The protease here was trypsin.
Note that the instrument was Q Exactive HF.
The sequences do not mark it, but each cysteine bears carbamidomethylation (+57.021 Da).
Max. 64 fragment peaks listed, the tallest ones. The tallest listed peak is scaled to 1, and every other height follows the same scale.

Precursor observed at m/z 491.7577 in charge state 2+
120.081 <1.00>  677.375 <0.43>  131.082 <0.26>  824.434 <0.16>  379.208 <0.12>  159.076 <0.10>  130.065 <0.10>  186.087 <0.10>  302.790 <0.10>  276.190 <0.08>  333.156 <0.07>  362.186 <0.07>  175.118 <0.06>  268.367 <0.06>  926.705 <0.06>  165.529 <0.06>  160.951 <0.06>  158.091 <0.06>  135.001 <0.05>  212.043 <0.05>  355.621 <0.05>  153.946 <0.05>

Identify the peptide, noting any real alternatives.
SAFGQLFGR
Estimated probability: 95%

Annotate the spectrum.
120.081 = imm F, 131.082 = a2+, 158.091 = y1-NH3+, 159.076 = b2+, 175.118 = y1+, 186.087 = internal-GQ, 333.156 = internal-FGQ, 362.186 = y3-NH3+, 379.208 = y3+, 677.375 = y6+, 824.434 = y7+

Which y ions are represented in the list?
y1, y3, y6 and y7.